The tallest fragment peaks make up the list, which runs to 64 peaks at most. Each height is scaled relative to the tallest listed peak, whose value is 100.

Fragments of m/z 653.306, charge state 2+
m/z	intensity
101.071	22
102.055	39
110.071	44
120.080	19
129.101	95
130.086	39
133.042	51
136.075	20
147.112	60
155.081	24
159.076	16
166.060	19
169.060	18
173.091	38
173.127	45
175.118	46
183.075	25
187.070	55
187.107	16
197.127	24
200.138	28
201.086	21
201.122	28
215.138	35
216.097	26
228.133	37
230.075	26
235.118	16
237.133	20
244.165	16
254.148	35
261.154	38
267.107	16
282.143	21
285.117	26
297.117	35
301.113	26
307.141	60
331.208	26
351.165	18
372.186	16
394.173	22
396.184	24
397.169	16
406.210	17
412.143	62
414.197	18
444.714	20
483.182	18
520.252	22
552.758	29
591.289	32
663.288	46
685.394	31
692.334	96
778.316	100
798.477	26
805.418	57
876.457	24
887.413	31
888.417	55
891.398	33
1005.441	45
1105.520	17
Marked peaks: {"147.112": "y1", "307.141": "y2", "406.210": "y3", "520.252": "y4", "591.289": "y5", "692.334": "y6", "805.418": "y7", "876.457": "y8", "1105.520": "y10", "201.086": "b2", "129.101": "y1-H2O", "130.086": "y1-NH3", "183.075": "b2-H2O", "297.117": "b3-H2O", "412.143": "b4-H2O", "483.182": "b5-H2O", "102.055": "a1", "173.091": "a2", "301.113": "int AND", "414.197": "int NDAL", "133.042": "Imm-C(cam)"}
Likeliest peptide: EANDALTANVC(cam)K (very strong, 99%)
PTMs: carbamidomethylation on C11 | Formula: C52H88N16O21S | Calculated monoisotopic mass: 1304.6031 Da | Share of listed intensity explained: 40% | Bond coverage: 9 of 11 | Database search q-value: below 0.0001 | Neutral mass: 1304.597 Da | Residues the ladder does not order: E1-A2, N3-D4

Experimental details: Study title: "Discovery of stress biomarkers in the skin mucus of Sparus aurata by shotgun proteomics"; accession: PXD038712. The biological source of the sample is Sparus aurata. Sample conditions: material: skin mucus; treatment: repeated net-handling. Digestion enzyme: trypsin. Run on Q Exactive.